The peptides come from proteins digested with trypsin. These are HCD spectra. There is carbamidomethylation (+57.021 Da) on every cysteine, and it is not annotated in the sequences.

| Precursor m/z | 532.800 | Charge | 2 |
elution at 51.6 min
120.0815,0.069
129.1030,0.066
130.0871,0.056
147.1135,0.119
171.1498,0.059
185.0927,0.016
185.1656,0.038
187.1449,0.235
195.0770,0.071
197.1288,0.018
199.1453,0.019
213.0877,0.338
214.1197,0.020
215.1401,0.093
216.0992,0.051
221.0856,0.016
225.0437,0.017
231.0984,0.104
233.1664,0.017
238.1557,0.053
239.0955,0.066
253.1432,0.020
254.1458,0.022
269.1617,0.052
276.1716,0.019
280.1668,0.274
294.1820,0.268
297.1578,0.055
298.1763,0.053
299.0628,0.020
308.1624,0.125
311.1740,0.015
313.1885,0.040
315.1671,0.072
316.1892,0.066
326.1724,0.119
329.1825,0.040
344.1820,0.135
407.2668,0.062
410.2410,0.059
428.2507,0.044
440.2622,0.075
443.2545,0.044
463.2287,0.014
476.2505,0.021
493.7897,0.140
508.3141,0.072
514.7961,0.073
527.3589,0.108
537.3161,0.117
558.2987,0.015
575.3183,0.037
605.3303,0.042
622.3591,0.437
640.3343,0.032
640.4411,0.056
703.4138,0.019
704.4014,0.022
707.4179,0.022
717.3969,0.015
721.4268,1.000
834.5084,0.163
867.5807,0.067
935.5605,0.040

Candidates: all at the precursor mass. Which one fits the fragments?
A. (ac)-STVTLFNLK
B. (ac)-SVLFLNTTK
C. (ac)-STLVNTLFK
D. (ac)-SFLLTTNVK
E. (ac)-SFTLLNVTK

C
Matched b and y ions stand at 4 for A, 2 for B, 11 for C, 2 for D and 2 for E.

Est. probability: 90%
Peak assignments:
120.08	imm(F)
129.10	y1-H2O
130.09	y1-NH3
147.11	y1
187.14	int(TL-CO)
197.13	int(TL-H2O)
213.09	b2-H2O
214.12	int(VN)
215.14	int(TL)
216.10	int(NT)
231.10	b2
276.17	y2-H2O
294.18	y2
297.16	int(VNT-H2O)
311.17	int(NTL-H2O)
315.17	int(VNT)
316.19	a3
326.17	b3-H2O
329.18	int(NTL)
344.18	b3
407.27	y3
428.25	int(TLVN)
443.25	b4
476.25	int(NTLF)
508.31	y4
605.33	y5-NH3
622.36	y5
640.33	b6-H2O
703.41	y6-H2O
704.40	y6-NH3
721.43	y6
834.51	y7
935.56	y8